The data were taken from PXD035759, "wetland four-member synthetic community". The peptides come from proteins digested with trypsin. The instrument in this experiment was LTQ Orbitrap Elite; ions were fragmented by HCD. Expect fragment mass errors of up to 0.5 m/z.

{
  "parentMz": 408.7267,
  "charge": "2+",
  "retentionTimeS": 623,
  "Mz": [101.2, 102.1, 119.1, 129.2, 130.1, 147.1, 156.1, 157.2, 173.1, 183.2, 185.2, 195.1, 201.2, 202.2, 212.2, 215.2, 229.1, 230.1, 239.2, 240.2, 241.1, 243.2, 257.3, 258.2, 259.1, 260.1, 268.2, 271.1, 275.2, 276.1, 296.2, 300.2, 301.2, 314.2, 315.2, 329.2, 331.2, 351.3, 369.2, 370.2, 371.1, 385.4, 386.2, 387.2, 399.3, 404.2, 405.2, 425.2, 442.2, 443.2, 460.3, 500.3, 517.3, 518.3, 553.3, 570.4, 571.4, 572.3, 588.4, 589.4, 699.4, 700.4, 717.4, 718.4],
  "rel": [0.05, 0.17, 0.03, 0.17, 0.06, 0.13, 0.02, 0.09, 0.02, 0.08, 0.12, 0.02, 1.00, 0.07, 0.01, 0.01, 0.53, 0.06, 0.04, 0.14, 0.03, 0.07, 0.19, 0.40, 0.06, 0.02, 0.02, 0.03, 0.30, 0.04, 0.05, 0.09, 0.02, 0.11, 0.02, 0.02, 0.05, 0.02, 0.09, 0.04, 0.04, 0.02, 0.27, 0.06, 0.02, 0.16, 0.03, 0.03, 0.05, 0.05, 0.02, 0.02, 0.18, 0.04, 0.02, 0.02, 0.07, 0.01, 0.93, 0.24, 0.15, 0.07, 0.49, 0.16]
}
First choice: VEALEQK
Probability: 99%
Calculated mass: 815.4389 Da
Precursor mass error: -0.0 ppm
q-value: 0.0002
Measured neutral mass: 815.439 Da
Ion assignments: y(1) (147.1), y(2) (275.2), y(3) (404.2), y(4) (517.3), y(5) (588.4), y(6) (717.4), b(2) (229.1), b(3) (300.2), y(1)-H2O (129.2), y(2)-H2O (257.3), y(2)-NH3 (258.2), y(3)-H2O (386.2), y(4)-NH3 (500.3), y(5)-H2O (570.4), y(5)-NH3 (571.4), y(6)-H2O (699.4), a(2) (201.2), y(3) iso1 (405.2), y(4) iso1 (518.3), y(5)-NH3 iso1 (572.3), y(5) iso1 (589.4), y(6) iso1 (718.4)